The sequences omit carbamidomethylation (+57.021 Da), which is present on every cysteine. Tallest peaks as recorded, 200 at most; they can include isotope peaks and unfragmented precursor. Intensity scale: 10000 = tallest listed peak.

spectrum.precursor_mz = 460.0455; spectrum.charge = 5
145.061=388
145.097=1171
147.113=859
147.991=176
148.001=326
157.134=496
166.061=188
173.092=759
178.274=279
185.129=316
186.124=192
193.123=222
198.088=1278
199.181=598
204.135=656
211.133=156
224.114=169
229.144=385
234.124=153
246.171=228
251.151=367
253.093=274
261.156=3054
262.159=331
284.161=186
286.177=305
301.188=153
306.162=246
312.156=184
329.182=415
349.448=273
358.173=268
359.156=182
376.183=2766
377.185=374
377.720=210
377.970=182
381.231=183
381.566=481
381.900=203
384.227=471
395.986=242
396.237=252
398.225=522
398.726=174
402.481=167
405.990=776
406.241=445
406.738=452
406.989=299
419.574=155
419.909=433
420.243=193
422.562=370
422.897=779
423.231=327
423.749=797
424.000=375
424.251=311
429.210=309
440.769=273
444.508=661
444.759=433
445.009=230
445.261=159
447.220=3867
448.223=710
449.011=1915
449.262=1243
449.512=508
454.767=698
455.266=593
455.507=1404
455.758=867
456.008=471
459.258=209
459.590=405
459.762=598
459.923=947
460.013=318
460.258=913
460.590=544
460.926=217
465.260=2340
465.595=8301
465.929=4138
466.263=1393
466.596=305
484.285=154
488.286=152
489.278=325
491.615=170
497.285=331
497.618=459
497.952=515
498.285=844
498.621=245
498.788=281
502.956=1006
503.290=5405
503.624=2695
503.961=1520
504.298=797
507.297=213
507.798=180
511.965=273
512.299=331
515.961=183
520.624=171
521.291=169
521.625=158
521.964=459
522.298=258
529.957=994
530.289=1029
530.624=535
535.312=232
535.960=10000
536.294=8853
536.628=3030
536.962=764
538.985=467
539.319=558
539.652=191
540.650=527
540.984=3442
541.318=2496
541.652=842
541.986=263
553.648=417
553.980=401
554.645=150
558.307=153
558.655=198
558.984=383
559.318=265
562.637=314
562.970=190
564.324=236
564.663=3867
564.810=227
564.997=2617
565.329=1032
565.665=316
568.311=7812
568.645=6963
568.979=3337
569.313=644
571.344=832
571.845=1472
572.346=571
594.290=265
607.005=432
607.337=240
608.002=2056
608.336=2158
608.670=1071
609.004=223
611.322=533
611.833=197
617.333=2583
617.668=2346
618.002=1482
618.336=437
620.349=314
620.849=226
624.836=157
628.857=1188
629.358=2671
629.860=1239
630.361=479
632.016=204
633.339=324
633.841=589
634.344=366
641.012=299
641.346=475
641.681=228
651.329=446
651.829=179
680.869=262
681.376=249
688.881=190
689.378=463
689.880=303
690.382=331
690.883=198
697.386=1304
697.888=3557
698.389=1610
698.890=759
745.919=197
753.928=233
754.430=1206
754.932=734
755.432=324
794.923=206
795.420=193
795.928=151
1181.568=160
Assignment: HRRTMIISPERLDPFADGGK (0.99)
Chemical formula: C99H162N32O29S; Mass error: +0.2 ppm; Explained intensity: 39%; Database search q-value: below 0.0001; Measured neutral mass: 2295.191 Da; Residues whose order the peaks leave open: H1-I6, P9-R11
Peak labels: b13 3+ at 535.96; b13 3+ iso1 at 536.29; b14 3+ at 568.31; b14 3+ iso1 at 568.65; y5 at 447.22; b14 3+ iso2 at 568.98; y3 at 261.16; b13 3+ iso2 at 536.63; y4 at 376.18; b15 3+ at 617.33; b15 3+ iso1 at 617.67; b15 3+ iso2 at 618.00; y1 at 147.11; b8 2+ at 498.29; b13 3+ iso3 at 536.96; y5 iso1 at 448.22; b7 2+ at 454.77; y2 at 204.14; b14 3+ iso3 at 569.31; b7 2+ iso1 at 455.27; b6 2+ at 398.23; b12 3+ iso1 at 497.95; b16 3+ iso1 at 641.35; b11 2+ at 689.38; b12 3+ at 497.62; y12 2+ at 651.33; b15 3+ iso3 at 618.34; y4 iso1 at 377.19; y3 iso1 at 262.16; b11 2+ iso2 at 690.38; b8-H2O 2+ at 489.28; y5-H2O at 429.21; b11 2+ iso1 at 689.88; b16 3+ at 641.01; b8 2+ iso1 at 498.79; y4-H2O at 358.17; y6 at 594.29; b11-NH3 2+ at 680.87; b11-NH3 2+ iso1 at 681.38; b16 3+ iso2 at 641.68; b13-NH3 2+ at 794.92; b11 2+ iso3 at 690.88; b12 2+ at 745.92; b13-NH3 2+ iso1 at 795.42; y2-H2O at 186.12; y4-NH3 at 359.16; y12 2+ iso1 at 651.83; b6 2+ iso1 at 398.73; y5 2+ at 224.11; b13-NH3 2+ iso2 at 795.93

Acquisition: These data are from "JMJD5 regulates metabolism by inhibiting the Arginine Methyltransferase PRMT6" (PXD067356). Species in the dataset: Homo sapiens and Mus musculus. Experimental condition: genotype: JMJD5 wild type. Cleaved with trypsin. Note that the data were acquired on Orbitrap Fusion Lumos with HCD fragmentation.